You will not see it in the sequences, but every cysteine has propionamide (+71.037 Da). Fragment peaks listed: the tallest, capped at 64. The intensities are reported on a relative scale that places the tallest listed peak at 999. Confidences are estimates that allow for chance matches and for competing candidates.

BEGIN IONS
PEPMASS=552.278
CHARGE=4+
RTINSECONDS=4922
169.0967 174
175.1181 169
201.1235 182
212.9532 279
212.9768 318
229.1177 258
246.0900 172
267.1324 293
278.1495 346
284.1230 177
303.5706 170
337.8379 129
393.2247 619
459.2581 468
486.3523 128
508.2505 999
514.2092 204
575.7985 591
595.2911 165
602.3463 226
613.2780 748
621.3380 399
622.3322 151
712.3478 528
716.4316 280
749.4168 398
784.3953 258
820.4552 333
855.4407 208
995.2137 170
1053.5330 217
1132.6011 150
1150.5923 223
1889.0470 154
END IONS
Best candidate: VPADTEVVCAPPTAYIDFAR - almost certain
Intensity explained: 58%
Bond coverage: 10 of 19
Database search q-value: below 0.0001
Protein match: Triosephosphate isomerase (TPI1, Q5E956)
Position in protein: 34-53
Protein's organism: Bos taurus
Identified fragments: 175.1181 -> y1 | 393.2247 -> y3 | 508.2505 -> y4 | 621.3380 -> y5 | 784.3953 -> y6 | 855.4407 -> y7 | 1053.5330 -> y9 | 1150.5923 -> y10 | 575.7985 -> y10^2 | 613.2780 -> b6 | 712.3478 -> b7 | 169.0967 -> int(PA) | 201.1235 -> int(EV-CO) | 229.1177 -> int(EV) | 246.0900 -> int(CA) | 284.1230 -> int(PAD)

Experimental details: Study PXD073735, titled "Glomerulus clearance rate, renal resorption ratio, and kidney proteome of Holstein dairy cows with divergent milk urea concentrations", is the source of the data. The sample is from Bos taurus. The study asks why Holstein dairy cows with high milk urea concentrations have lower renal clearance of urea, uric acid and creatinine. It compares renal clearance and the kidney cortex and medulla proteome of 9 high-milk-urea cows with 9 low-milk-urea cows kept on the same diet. Sample details: strain: German Holstein; material: kidney cortex and medulla; medium: total mixed ration, 15% crude protein. The proteins underwent trypsin digestion. The experiment used Q Exactive HF as its mass spectrometer.